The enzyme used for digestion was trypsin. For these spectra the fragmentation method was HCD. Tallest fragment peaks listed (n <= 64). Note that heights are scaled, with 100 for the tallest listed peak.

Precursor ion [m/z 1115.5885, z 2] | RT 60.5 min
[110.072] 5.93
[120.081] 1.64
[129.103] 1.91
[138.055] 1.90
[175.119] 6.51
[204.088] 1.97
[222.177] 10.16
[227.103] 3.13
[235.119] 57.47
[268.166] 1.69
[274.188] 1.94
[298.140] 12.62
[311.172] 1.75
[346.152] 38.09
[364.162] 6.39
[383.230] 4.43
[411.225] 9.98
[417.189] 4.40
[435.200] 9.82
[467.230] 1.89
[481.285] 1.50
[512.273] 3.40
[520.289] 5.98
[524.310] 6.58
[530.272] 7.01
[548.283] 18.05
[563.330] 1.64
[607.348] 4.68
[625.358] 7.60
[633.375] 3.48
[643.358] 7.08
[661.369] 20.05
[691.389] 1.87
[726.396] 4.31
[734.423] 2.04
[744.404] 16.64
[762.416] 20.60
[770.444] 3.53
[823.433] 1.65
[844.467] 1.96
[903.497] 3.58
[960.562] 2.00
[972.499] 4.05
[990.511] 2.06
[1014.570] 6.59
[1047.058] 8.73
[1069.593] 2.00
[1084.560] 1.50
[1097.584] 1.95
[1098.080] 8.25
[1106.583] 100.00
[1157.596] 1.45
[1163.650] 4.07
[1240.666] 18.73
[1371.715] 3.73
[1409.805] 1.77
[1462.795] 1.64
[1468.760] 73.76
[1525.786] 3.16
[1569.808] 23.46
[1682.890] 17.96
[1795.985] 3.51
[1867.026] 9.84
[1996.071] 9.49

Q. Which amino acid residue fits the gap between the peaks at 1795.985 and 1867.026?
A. The gap is 71.041, which matches alanine (A), residue mass 71.037.

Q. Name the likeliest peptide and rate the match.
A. HPEAILTPMPEGLSQQQVVR
Assignment confidence: 0.99
Alternatives: none in contention

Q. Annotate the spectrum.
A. 1106.583 prec-H2O^2; 1468.760 y13; 235.119 b2; 346.152 b3-H2O; 1569.808 y14; 762.416 b7; 661.369 b6; 1240.666 y11; 548.283 b5; 1682.890 y15; 744.404 b7-H2O; 298.140 PEA internal; 411.225 PEAI internal; 1867.026 y17; 435.200 b4; 1996.071 y18; 1047.058 y19^2; 625.358 PEAILT internal; 643.358 b6-H2O; 530.272 b5-H2O; 1014.570 y9; 524.310 PEAIL internal; 175.119 y1; 364.162 b3; 520.289 a5; 110.072 Imm-H; 417.189 b4-H2O; 972.499 b9-H2O; 1371.715 y12; 1795.985 y16; 633.375 a6; 227.103 PE internal; 990.511 b9; 734.423 a7; 844.467 y7; 274.188 y2

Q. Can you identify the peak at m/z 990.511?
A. That peak, m/z 990.511, is b9: the first 9 residues (HPEAILTPM), charge 1+.

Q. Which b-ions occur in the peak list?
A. b2, b3, b4, b5, b6, b7 and b9.